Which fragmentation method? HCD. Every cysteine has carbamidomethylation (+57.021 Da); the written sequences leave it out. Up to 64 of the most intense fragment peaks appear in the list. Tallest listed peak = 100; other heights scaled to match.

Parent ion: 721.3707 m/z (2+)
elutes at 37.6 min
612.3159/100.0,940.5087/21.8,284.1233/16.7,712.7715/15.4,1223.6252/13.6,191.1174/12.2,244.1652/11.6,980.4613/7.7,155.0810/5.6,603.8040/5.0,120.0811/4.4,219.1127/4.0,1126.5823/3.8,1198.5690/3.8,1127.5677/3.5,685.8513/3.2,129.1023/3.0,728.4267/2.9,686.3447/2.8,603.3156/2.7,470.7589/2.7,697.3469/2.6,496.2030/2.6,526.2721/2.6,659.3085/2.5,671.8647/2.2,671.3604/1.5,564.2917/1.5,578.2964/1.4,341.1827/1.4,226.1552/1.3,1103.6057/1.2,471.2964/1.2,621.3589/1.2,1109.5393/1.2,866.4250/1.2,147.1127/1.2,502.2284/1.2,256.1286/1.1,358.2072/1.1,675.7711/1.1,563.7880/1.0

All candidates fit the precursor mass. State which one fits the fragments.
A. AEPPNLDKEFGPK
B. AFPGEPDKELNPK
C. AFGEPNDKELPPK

The answer is B, AFPGEPDKELNPK. b and y ions that find a matching peak: 4 for A, 15 for B and 10 for C.

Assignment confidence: confident
Peak labels: 120.0811 -> imm F, 129.1023 -> y1-H2O, 147.1127 -> y1, 155.0810 -> int. PG, 191.1174 -> a2, 219.1127 -> b2, 226.1552 -> y2-H2O, 244.1652 -> y2, 284.1233 -> int. PGE, 341.1827 -> y3-NH3, 358.2072 -> y3, 470.7589 -> y8 2+, 471.2964 -> y4, 496.2030 -> int. PGEPD, 502.2284 -> b5, 526.2721 -> y9-H2O 2+, 563.7880 -> y10 2+, 603.3156 -> y11-H2O 2+, 603.8040 -> y11-NH3 2+, 612.3159 -> y11 2+, 685.8513 -> y12 2+, 697.3469 -> int. PDKELN, 728.4267 -> y6, 940.5087 -> y8, 1109.5393 -> y10-NH3, 1126.5823 -> y10, 1198.5690 -> b11, 1223.6252 -> y11